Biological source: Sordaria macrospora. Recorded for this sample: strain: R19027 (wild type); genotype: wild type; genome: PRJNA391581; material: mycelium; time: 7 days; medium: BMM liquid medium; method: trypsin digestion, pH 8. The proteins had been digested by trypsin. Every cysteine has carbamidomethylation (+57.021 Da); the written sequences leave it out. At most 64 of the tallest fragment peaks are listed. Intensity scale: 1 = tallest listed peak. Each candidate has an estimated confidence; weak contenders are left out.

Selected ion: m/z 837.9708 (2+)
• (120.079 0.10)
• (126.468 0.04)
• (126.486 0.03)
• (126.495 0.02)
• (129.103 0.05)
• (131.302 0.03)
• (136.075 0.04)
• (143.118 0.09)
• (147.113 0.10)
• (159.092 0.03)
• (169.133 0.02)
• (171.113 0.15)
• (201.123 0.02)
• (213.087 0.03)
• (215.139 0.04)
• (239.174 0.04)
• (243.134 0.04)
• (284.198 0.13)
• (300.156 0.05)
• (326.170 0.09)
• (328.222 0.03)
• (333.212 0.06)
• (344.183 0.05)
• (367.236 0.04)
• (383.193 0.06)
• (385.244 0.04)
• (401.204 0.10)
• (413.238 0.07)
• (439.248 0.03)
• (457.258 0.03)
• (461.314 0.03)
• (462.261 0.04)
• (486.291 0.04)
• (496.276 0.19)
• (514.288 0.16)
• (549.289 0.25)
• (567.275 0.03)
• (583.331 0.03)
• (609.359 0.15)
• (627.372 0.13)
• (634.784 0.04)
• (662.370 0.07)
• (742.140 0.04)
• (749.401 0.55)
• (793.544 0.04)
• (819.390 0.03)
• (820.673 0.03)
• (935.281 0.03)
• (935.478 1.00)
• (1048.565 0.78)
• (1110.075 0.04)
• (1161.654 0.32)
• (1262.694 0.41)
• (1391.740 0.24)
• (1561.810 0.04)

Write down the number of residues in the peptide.
Residue count: 15.

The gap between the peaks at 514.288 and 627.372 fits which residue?
It works out to 113.084, which fits leucine or isoleucine (L/I) (residue mass 113.084).

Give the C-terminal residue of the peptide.
Lysine, written K.

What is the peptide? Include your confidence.
IGIETLLWSISESVK
Probability: 0.99

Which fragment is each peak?
y1-H2O 129.103, a2 143.118, y1 147.113, W immonium 159.092, b2 171.113, int SI 201.123, int TL 215.139, int IE 243.134, b3 284.198, int GIE 300.156, int IET-H2O 326.170, int TLL 328.222, y3 333.212, int IET 344.183, a4 385.244, int GIET 401.204, b4 413.238, y4 462.261, a5 486.291, b5-H2O 496.276, b5 514.288, y5 549.289, b6-H2O 609.359, b6 627.372, y6 662.370, y7 749.401, y8 935.478, y9 1048.565, y10 1161.654, y11 1262.694, y12 1391.740

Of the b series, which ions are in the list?
b2, b3, b4, b5 and b6.

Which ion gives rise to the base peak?
m/z 935.478: y8, the last 8 residues (WSISESVK), charge 1+.

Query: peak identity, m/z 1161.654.
Ion: y10. m/z: 1161.654. Corresponds to the last 10 residues (LLWSISESVK), charge 1+.

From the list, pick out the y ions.
y1, y3, y4, y5, y6, y7, y8, y9, y10, y11 and y12.